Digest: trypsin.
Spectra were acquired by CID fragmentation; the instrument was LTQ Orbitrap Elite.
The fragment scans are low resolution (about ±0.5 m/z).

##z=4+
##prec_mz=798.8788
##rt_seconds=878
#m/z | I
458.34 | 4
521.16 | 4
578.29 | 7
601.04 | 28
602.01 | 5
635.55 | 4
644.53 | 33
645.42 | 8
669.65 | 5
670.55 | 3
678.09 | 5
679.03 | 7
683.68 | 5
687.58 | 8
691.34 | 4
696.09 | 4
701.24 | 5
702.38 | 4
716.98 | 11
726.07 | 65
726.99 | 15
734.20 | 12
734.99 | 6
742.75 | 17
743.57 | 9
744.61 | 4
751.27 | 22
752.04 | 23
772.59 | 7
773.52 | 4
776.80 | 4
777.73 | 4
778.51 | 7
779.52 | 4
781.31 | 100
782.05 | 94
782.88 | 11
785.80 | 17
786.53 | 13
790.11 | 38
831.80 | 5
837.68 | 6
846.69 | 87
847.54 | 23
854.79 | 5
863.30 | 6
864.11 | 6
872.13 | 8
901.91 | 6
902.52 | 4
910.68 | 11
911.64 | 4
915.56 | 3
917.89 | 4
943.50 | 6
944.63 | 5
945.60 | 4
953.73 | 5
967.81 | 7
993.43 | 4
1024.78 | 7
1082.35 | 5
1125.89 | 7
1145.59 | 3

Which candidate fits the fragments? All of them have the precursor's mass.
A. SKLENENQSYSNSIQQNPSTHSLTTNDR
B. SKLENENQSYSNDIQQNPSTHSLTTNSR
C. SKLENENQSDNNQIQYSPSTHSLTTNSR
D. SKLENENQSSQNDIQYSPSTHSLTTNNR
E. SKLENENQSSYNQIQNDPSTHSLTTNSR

Option C. Matched b and y ions by option: 8 for A, 14 for B, 26 for C, 9 for D and 14 for E.

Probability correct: 0.99
Peaks accounted for: 578.29 is y5+; 691.34 is y6+; 778.51 is y7+; 915.56 is y8+; 601.04 is y11++; 644.53 is y12++; 726.07 is y13++; 790.11 is y14++; 846.69 is y15++; 910.68 is y16++; 701.24 is b6+; 943.50 is b8+; 1145.59 is b10+; 687.58 is b12++; 751.27 is b13++; 872.13 is b15++; 779.52 is y7+ 13C; 944.63 is b8+ 13C